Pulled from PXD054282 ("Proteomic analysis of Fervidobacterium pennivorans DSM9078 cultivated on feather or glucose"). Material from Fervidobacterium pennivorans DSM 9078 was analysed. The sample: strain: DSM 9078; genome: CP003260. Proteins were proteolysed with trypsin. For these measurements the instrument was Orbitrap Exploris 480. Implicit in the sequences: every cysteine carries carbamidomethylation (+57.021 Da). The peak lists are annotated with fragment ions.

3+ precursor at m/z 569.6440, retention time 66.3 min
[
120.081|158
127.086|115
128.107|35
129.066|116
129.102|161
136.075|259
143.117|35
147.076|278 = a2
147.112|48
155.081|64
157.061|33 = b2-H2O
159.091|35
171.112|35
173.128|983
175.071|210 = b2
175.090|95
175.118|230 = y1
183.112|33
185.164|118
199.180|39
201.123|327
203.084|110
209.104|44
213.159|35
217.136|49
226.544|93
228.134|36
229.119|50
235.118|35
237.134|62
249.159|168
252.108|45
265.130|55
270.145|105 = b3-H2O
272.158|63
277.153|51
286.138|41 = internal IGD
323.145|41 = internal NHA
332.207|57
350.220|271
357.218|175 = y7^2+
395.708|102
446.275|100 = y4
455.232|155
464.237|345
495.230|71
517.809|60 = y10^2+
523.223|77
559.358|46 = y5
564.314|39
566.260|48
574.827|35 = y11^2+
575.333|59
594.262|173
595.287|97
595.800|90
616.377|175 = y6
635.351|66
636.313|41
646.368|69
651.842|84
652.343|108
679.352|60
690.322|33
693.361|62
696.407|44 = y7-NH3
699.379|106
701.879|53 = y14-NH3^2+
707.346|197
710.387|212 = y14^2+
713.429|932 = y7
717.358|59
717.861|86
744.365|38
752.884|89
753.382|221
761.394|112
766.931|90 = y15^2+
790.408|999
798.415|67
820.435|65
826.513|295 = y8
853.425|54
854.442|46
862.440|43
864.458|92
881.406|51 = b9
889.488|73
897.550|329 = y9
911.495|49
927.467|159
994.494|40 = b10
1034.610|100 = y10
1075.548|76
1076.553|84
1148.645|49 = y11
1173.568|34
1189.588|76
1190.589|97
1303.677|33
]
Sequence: SSIGDVNHALPGLSLAR
Reliability: 99%
Chemical formula: C73H123N23O24
Calculated monoisotopic mass: 1705.9111 Da
Share of listed intensity explained: 30%
Cleavages seen: 11 of 16
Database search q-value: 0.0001
Protein's organism: Fervidobacterium pennivorans
Order taken from the database: G4-V6, S14-A16
Probable co-eluting peptide: SLAMLNGEKDATWLR (3+), giving 201.12 = b2, 272.16 = b3, 575.33 = y4, 646.37 = y5, 761.39 = y6, 889.49 = y7, 1075.55 = y9, 1189.59 = y10